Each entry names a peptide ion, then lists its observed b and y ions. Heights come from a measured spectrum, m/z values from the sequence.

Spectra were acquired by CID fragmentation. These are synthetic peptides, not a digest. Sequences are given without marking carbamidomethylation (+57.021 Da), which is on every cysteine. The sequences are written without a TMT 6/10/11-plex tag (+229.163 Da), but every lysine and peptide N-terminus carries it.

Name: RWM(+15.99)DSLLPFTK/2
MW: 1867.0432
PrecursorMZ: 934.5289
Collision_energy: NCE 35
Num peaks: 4
721.445 73 y4
834.413 64 b4
1034.645 100 y7
1147.613 36 b7

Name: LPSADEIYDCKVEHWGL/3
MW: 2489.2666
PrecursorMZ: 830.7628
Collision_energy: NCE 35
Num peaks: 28
343.254 13 b1
375.203 3 y3
512.262 9 y4
527.339 2 b3
598.376 4 b4
629.334 16 y8^2
641.304 5 y5
686.848 5 y9^2
713.403 18 b5
740.373 7 y6
768.379 52 y10^2
842.446 16 b6
875.958 27 b11^2
889.443 9 y12^2
925.492 37 b12^2
946.956 2 y13^2
955.530 13 b7
982.475 2 y14^2
990.013 100 b13^2
1025.991 2 y15^2
1058.543 46 b14^2
1074.517 34 y16^2
1097.630 3 y7
1118.593 4 b8
1233.620 16 b9
1257.661 3 y8
1372.688 2 y9
1535.751 2 y10

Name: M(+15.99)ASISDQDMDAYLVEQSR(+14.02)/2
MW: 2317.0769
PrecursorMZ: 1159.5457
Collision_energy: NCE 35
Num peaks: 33
377.206 3 b1
404.225 6 y3
448.243 2 b2
533.268 7 y4
535.275 6 b3
632.336 7 y5
648.359 9 b4
670.811 2 y11^2
735.391 5 b5
745.420 9 y6
835.870 1 y14^2
850.418 38 b6
892.412 1 y15^2
908.484 10 y7
978.476 6 b7
979.521 100 y8
1093.503 33 b8
1094.548 19 y9
1224.544 3 b9
1225.588 60 y10
1339.571 41 b10
1340.615 22 y11
1410.608 7 b11
1468.674 58 y12
1573.671 8 b12
1583.701 12 y13
1670.733 29 y14
1686.755 7 b13
1783.817 8 y15
1785.824 9 b14
1870.849 8 y16
1914.866 5 b15
1941.886 10 y17

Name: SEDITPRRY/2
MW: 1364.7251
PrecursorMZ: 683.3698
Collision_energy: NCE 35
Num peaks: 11
338.182 2 y2
446.245 5 b2
514.782 2 b7^2
561.272 32 b3
591.336 2 y4
592.833 100 b8^2
674.356 29 b4
775.404 3 b5
805.468 16 y6
920.495 4 y7
1028.557 3 b7

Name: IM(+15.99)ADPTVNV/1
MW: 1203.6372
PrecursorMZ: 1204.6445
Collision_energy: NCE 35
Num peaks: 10
343.254 2 b1
490.290 3 b2
529.298 4 y5
561.327 5 b3
676.354 100 b4
773.406 1 b5
862.398 2 y8
874.454 9 b6
973.523 37 b7
1087.566 24 b8

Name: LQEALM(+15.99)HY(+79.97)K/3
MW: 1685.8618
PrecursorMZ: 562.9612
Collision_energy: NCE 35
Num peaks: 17
343.254 2 b1
376.276 12 y1
378.686 30 y3^2
452.203 25 y4^2
471.313 3 b2
508.746 27 y5^2
534.789 8 b7^2
544.264 100 y6^2
600.355 17 b3
619.305 23 y2
656.304 8 b8^2
671.393 19 b4
672.815 6 y8^2
756.364 22 y3
784.477 30 b5
903.400 1 y4
931.512 15 b6

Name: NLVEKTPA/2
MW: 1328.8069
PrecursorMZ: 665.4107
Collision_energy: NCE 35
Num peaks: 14
288.155 1 y3
344.213 10 b1
457.297 12 b2
521.837 32 b5^2
556.366 18 b3
572.361 100 b6^2
620.887 88 b7^2
645.413 13 y4
685.408 12 b4
774.456 12 y5
873.524 11 y6
986.608 7 y7
1042.666 5 b5
1143.714 2 b6

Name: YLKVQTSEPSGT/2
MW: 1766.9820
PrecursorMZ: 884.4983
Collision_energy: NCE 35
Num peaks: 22
361.172 9 y4
393.234 3 b1
506.318 3 b2
596.379 4 b6^2
631.843 3 y10^2
639.895 13 b7^2
678.294 3 y7
688.385 10 y11^2
704.416 100 b8^2
752.942 9 b9^2
796.458 32 b10^2
806.353 4 y8
824.969 24 b11^2
863.576 16 b3
905.421 1 y9
962.644 7 b4
1090.703 6 b5
1191.750 4 b6
1262.679 3 y10
1278.782 2 b7
1375.763 2 y11
1407.825 14 b8

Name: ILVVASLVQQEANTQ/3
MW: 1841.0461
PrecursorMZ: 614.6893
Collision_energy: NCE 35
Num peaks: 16
248.124 50 y2
343.254 12 b1
362.167 44 y3
433.204 37 y4
456.338 31 b2
555.407 56 b3
562.247 69 y5
654.475 56 b4
690.305 69 y6
725.512 100 b5
812.544 62 b6
818.364 100 y7
917.432 44 y8
925.628 81 b7
1024.697 75 b8
1152.755 19 b9